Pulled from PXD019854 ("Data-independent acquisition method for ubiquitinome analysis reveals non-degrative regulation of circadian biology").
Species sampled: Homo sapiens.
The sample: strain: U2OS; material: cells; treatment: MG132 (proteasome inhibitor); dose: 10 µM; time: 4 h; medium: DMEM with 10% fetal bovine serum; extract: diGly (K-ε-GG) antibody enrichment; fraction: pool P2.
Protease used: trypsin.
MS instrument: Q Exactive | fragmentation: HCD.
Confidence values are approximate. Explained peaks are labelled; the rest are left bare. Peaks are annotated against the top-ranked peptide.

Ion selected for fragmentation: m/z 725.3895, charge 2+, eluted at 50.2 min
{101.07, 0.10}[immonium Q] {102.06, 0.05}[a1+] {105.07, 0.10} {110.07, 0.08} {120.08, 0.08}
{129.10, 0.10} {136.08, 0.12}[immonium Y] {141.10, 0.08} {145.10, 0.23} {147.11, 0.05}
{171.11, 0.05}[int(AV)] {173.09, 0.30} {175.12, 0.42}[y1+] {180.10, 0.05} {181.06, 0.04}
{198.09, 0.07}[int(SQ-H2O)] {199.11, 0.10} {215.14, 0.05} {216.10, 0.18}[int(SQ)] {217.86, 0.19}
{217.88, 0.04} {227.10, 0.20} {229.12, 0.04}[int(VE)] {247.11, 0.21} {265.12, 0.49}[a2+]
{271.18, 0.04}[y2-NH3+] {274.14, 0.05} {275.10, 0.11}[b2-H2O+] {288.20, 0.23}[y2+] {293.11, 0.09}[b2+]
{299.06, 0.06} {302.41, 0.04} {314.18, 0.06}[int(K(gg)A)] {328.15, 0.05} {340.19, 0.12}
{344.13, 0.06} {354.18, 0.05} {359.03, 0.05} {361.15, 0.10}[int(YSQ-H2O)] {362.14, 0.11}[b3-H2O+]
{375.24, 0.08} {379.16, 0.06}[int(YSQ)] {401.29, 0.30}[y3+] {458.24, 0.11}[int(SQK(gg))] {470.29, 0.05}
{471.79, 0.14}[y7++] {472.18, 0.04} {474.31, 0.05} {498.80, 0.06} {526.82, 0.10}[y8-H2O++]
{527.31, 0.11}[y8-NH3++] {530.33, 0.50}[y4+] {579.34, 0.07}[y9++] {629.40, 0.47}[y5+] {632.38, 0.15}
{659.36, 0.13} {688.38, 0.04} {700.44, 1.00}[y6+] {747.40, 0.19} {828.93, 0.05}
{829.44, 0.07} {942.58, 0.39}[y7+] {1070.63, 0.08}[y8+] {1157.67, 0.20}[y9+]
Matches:
* EYSQK(gg)AVEILR (confidence 99%)
Mods: a diglycine remnant of ubiquitin on K5
Matched intensity: 64%
From protein: E3 ubiquitin-protein ligase UBR4 (UBR4, Q5T4S7)
Position in protein: 3488-3498
Order not shown by the fragments: E1-Y2